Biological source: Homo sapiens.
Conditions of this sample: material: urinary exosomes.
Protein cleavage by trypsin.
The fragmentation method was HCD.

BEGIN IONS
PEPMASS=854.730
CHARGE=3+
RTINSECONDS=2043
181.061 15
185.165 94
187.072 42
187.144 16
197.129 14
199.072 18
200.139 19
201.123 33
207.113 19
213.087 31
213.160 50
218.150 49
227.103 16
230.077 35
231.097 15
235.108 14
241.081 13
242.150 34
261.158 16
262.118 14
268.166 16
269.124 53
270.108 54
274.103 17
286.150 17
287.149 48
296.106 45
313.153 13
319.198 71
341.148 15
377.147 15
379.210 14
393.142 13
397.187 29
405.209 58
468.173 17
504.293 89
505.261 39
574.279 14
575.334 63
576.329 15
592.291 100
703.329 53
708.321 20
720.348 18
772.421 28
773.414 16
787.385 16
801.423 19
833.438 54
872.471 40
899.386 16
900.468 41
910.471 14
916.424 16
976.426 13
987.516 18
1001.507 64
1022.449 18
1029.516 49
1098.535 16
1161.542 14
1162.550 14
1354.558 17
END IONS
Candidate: ISFRPGNQEC[Carbamidomethyl]YDNFLQSGETAK picked at isotope +1
Chance of being right: 85%
Theoretical neutral mass: 2560.1653 Da
Intensity explained: 39%
Bond coverage: 10 of 21
Source protein: Solute carrier family 12 member 1 (SLC12A1, Q13621)
Species: Homo sapiens
Order not fixed by the main ion series: I1-S2, F3-R4, P5-Q8, C10-F14, G18-E19, A21-K22
Matched peaks: 200.139 -> y2-H2O | 201.123 -> b2 | 218.150 -> y2 | 269.124 -> internal PGN | 274.103 -> internal SGE | 319.198 -> y3 | 377.147 -> internal DNF | 393.142 -> internal YDN | 504.293 -> b4 | 505.261 -> y5 | 574.279 -> y6-H2O | 592.291 -> y6 | 703.329 -> y7-NH3 | 720.348 -> y7 | 833.438 -> y8 | 872.471 -> a8 | 900.468 -> b8 | 1029.516 -> b9